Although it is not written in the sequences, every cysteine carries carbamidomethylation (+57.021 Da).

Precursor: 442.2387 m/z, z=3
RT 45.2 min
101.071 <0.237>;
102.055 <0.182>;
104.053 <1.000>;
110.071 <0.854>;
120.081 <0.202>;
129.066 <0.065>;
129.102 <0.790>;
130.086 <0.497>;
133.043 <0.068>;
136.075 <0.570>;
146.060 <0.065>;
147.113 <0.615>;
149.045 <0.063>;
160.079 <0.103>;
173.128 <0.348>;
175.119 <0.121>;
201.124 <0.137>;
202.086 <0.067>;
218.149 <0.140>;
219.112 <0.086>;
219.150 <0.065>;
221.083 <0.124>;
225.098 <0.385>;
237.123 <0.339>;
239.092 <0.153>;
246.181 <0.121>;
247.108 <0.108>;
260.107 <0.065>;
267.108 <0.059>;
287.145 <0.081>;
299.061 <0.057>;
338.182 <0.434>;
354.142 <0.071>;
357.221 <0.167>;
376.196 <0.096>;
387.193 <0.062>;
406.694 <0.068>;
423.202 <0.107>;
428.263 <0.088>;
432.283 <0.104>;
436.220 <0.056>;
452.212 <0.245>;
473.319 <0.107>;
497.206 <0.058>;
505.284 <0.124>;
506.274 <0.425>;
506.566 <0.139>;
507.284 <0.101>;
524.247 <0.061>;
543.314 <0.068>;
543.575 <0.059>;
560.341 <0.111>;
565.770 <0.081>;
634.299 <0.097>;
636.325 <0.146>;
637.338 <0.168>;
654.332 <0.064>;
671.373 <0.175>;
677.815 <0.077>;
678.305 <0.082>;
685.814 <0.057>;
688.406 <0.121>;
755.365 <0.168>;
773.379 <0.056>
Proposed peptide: SHIPAMQQTLAK (99%)
PTMs: none
Molecular formula: C57H97N17O17S
Monoisotopic mass: 1323.6969 Da
Precursor error: -2.0 ppm
Protein: 2-C-methyl-D-erythritol 2,4-cyclodiphosphate synthase (ispF, A0A4Q5HC06)
Protein positions: 109-120
Protein's organism: Bacteroides intestinalis
Fragment annotation: 104.053: Imm-M, 110.071: Imm-H, 129.102: y1-H2O, 147.113: y1, 130.086: y1-NH3, 338.182: b3, 506.274: b5, 225.098: b2, 101.071: Imm-Q, 671.373: y6-NH3, 218.149: y2, 201.124: y2-NH3, 688.406: y6, 560.341: y5, 432.283: y4, 543.314: y5-NH3, 260.107: MQ internal

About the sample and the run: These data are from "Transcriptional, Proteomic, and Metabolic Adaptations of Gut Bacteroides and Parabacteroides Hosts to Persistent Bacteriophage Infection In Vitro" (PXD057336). Proteins were subjected to digestion with trypsin. The instrument was Orbitrap Exploris 480, and the fragmentation method was HCD.